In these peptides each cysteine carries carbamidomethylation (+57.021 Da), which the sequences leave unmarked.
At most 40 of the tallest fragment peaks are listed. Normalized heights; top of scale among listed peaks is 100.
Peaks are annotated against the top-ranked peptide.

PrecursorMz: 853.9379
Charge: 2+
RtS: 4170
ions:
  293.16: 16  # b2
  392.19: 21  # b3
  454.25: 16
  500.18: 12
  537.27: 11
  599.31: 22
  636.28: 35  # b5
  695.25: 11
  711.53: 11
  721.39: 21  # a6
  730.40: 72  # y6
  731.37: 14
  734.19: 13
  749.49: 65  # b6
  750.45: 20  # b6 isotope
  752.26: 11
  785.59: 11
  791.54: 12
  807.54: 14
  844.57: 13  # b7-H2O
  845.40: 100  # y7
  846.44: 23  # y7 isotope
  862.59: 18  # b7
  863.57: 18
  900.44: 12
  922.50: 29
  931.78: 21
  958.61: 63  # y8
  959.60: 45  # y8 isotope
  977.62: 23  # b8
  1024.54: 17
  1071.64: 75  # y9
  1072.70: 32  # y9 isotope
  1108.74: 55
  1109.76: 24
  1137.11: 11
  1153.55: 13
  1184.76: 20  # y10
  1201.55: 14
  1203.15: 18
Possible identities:
1) YEVMILIDPTVEER, probability 99%
Modifications: none | Chemical formula: C76H123N17O25S | Precursor mass error: +0.9 ppm | Explained intensity: 63% | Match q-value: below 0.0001 | Protein: Small ribosomal subunit protein bS6 (rpsF, U1GHN0) | Protein positions: 4-17 | Protein's organism: Cutibacterium granulosum | Measured neutral mass: 1705.861 Da | Order not fixed by the main ion series: Y1-E2, P9-R14

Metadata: Organism of origin: Cutibacterium granulosum DSM 20700. Digested with trypsin. Fragmentation was carried out by CID, with Orbitrap Fusion Lumos as the instrument. Fragments were measured at unit resolution, so match them within 0.5 m/z.